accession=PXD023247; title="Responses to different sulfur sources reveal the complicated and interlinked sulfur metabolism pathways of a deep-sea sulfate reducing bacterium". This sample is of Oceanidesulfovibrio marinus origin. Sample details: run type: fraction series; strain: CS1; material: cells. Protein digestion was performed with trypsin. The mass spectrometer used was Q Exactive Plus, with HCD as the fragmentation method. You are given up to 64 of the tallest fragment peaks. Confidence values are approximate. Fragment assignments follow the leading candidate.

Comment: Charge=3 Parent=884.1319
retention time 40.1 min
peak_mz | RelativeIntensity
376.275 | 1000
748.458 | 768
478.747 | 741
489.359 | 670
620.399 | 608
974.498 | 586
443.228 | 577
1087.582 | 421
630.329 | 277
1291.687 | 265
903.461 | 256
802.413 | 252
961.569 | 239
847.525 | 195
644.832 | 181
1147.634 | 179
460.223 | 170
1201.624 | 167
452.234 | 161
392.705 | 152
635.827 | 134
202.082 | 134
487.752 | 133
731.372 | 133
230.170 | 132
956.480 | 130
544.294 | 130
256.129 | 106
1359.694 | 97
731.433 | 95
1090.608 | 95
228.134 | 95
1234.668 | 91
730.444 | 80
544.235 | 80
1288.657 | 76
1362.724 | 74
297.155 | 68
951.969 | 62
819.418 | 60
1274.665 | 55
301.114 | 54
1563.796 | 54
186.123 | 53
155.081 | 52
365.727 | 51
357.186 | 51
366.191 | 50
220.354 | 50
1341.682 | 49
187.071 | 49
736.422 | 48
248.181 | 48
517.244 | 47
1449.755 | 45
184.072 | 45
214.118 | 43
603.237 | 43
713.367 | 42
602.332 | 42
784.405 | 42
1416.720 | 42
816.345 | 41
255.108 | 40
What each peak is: 376.275 y1 +K[+229.1629]; 489.359 y2 +L; 620.399 y3 +M; 748.458 y4 +Q; 847.525 y5 +V; 961.569 y6 +N; 1090.608 y7 +E; 1147.634 y8 +G; 1234.668 y9 +S; 1291.687 y10 +G; 1362.724 y11 +A; 1449.755 y12 +S; 1563.796 y13 +N; 460.223 b2 +[+229.1629]-DN[+0.9840]; 517.244 b3 +G; 630.329 b4 +I; 731.372 b5 +T; 802.413 b6 +A; 903.461 b7 +T; 974.498 b8 +A; 1087.582 b9 +I; 1201.624 b10 +N; 1288.657 b11 +S; 1359.694 b12 +A; 1416.720 b13 +G; 730.444 y4-H2O; 731.433 y4-NH3; 1274.665 y10-NH3; 713.367 b5-H2O; 784.405 b6-H2O; 956.480 b8-H2O; 1341.682 b12-H2O; 602.332 a4; 184.072 int. NS-H2O; 186.123 int. NV-CO; 187.071 int. GE; 202.082 int. NS; 214.118 int. NV; 228.134 int. IN; 301.114 int. GEN; 230.170 cleaved tag
Proposed sequence: [+229.1629]-DN[+0.9840]GITATAINSAGSGENVQMLK[+229.1629] (confident)
Molecular formula: C105[13C]8H190N28[15N]2O40S
Backbone bonds with an ion: 20 of 21
Species: Oceanidesulfovibrio marinus
Precursor neutral mass: 2649.374 Da
Stretches of unproven order: D1-N2